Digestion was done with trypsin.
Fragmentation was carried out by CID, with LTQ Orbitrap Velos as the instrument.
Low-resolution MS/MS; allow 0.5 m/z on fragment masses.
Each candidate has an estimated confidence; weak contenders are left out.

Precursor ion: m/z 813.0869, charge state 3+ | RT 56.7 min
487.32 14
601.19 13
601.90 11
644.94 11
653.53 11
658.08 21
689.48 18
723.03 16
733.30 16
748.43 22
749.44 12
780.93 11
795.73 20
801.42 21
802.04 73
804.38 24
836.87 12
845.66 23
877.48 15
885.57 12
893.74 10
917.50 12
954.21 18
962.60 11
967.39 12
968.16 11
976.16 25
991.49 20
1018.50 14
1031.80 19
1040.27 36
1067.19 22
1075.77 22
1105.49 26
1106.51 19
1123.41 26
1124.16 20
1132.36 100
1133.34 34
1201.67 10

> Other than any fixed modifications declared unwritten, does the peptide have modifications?
No modification to report.

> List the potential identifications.
ATIEVHPDVAVSLNNENFQALR (confident, 99%)

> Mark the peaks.
487.32,y4
653.53,y11++
658.08,b13-H2O++
748.43,y6 or b7
780.93,b15++
845.66,y15++ or b16++
877.48,y7
962.60,b9 or y17++
976.16,b18++
991.49,y8
1040.27,b19++
1075.77,b20++
1105.49,y9
1106.51,y9 M+1
1132.36,b21++
1201.67,b12-H2O or y10-NH3

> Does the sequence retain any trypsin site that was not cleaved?
No.

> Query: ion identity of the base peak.
Peak at m/z 1132.36, assigned b21++: the first 21 residues (ATIEVHPDVAVSLNNENFQAL), charge 2+.

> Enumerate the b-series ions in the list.
b15, b18, b19, b20 and b21.

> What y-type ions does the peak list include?
y4, y7, y8, y9 and y11.